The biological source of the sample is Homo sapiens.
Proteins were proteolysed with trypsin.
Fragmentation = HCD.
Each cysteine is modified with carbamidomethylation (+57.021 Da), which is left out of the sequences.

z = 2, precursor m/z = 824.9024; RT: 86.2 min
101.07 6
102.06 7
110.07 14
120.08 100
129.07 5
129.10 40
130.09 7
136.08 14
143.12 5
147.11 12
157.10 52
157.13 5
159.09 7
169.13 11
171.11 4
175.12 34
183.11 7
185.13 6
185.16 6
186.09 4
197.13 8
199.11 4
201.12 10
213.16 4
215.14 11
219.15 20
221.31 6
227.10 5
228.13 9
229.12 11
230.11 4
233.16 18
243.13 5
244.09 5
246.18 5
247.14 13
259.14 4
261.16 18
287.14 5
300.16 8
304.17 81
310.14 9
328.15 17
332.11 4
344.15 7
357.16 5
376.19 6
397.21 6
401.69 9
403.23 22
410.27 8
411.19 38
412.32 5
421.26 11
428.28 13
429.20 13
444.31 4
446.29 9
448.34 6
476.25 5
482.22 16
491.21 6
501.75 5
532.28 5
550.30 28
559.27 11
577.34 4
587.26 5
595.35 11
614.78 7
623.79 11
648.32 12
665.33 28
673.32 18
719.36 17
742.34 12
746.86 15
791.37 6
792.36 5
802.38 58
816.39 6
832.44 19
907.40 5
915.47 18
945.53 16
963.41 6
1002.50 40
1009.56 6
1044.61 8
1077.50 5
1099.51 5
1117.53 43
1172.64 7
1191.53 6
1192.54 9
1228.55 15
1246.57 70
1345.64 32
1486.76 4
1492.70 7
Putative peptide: [+43.0058]-LFVEDSIHDEFVR
Certainty: 0.99
Modifications: carbamylation on the N-terminus | Monoisotopic mass: 1647.7893 Da | Precursor mass error: +0.6 ppm | Bonds covered: 11 of 12 | Source protein: Cytosolic 10-formyltetrahydrofolate dehydrogenase (ALDH1L1, O75891) | Precursor neutral mass: 1647.790 Da
Ions assigned:
m/z 102.06: imm(E)
m/z 110.07: imm(H)
m/z 120.08: imm(F)
m/z 129.10: a1
m/z 157.10: b1
m/z 175.12: y1
m/z 183.11: int SI-H2O
m/z 201.12: int SI
m/z 219.15: int FV-CO
m/z 229.12: int VE
m/z 247.14: int FV
m/z 304.17: b2
m/z 332.11: int EDS
m/z 376.19: int FVE
m/z 401.69: y6++
m/z 403.23: b3
m/z 421.26: y3
m/z 491.21: int FVED
m/z 501.75: y8++
m/z 532.28: b4
m/z 550.30: y4
m/z 559.27: y9++
m/z 614.78: b10++
m/z 623.79: y10++
m/z 665.33: y5
m/z 673.32: y11++
m/z 746.86: y12++
m/z 802.38: y6
m/z 816.39: precursor-NH3++
m/z 915.47: y7
m/z 1002.50: y8
m/z 1099.51: b9
m/z 1117.53: y9
m/z 1228.55: b10
m/z 1246.57: y10
m/z 1345.64: y11
m/z 1492.70: y12